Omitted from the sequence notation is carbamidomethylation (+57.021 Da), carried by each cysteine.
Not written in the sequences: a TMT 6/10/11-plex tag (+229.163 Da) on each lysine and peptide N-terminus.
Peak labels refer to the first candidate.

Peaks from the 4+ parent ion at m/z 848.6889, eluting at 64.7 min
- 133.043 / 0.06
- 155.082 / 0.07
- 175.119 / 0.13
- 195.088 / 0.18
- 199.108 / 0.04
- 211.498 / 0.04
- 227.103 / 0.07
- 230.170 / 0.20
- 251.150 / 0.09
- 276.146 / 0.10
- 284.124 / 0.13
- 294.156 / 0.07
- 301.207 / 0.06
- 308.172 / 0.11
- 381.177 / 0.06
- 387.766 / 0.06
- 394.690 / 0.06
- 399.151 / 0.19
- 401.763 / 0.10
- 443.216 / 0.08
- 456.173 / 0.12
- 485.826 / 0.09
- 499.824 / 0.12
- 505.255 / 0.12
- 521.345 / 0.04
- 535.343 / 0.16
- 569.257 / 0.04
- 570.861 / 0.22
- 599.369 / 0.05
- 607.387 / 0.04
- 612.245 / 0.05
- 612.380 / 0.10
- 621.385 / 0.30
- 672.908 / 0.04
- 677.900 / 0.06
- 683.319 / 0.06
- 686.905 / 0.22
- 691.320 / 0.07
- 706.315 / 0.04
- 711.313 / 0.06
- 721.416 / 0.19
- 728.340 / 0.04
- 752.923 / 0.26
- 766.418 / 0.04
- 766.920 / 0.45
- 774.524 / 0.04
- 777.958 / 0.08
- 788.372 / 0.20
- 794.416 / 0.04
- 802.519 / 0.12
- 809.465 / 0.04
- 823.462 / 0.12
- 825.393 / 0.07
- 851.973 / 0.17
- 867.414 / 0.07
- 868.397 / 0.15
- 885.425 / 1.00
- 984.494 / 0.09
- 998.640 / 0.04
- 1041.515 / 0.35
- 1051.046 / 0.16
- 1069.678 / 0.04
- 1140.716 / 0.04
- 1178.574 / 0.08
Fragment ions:
m/z 175.119: y1
m/z 505.255: y4
m/z 691.320: y6
m/z 788.372: y7
m/z 394.690: y7 2+
m/z 885.425: y8
m/z 443.216: y8 2+
m/z 984.494: y9
m/z 1041.515: y10
m/z 1178.574: y11
m/z 301.207: b1
m/z 802.519: b4
m/z 401.763: b4 2+
m/z 998.640: b6
m/z 499.824: b6 2+
m/z 1069.678: b7
m/z 535.343: b7 2+
m/z 1140.716: b8
m/z 570.861: b8 2+
m/z 621.385: b9 2+
m/z 686.905: b10 2+
m/z 766.920: b11 2+
m/z 823.462: b12 2+
m/z 851.973: b13 2+
m/z 1051.046: b17 2+
m/z 867.414: y8-H2O
m/z 868.397: y8-NH3
m/z 612.380: b9-H2O 2+
m/z 677.900: b10-H2O 2+
m/z 774.524: a4
m/z 155.082: internal GP
m/z 195.088: internal HG
m/z 199.108: internal PE-CO
m/z 227.103: internal PE
m/z 251.150: internal LH
m/z 284.124: internal GPE
m/z 294.156: internal HGV
m/z 308.172: internal LHG
m/z 381.177: internal PPGE
m/z 399.151: internal PEGD
m/z 599.369: internal SGKP
m/z 612.245: internal PPGECA
m/z 133.043: imm(C(cam))
m/z 230.170: whole tag
Peptide: ASGKPVAATMCIGPEGDLHGVPPGECAVR (very strong, 99%)
Modifications: only the fixed ones
Molecular formula: C139[13C]8H241N39[15N]2O44S3
Calculated mass: 3390.7252 Da
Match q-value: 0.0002
Observed mass: 3390.726 Da
Order not shown by the fragments: S2-K4, P5-V6, P14-D17, G24-E25, C26-V28

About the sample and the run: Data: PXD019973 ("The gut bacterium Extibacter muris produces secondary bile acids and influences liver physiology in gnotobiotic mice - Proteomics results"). The sample was taken from Mus musculus. Recorded for this sample: material: liver. The sample was digested using trypsin. The mass spectrometer used for acquisition was Q Exactive HF.